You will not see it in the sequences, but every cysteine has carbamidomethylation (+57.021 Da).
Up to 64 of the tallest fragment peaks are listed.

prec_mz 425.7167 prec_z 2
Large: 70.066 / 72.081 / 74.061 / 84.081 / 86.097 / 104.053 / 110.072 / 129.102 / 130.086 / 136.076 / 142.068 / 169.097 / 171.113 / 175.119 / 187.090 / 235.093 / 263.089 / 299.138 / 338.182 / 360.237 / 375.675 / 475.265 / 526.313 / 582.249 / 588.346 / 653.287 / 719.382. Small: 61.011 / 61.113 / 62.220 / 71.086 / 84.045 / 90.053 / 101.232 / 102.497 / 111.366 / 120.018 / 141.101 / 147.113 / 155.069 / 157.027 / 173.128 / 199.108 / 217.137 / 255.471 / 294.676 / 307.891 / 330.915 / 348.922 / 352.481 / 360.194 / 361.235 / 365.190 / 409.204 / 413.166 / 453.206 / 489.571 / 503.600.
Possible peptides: {"MMIDGKR": 0.99}
PTMs: none
Chemical formula: C34H63N11O10S2
Theoretical neutral mass: 849.4201 Da
Precursor mass error: -1.4 ppm
Cleavages seen: 5 of 6
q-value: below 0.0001
Source protein: Small ribosomal subunit protein uS7 (rpsG, A0ABN3ZGN3)
Labelled peaks:
ion	m/z
immonium K-NH3	84.08
immonium L/I	86.10
immonium M	104.05
y1	175.12
a2	235.09
b2	263.09
y5(2+)	294.68
y6(2+)	360.19
y3	360.24
y4	475.27
y5	588.35
y6	719.38

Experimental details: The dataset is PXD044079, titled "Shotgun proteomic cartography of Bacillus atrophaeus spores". Sample: Bacillus atrophaeus ATCC 9372. Sample conditions: strain: ATCC 9372; material: spores; extract: SDS-PAGE single band, trypsin digest. Enzymatic digestion was performed using trypsin. MS instrument: Q Exactive HF.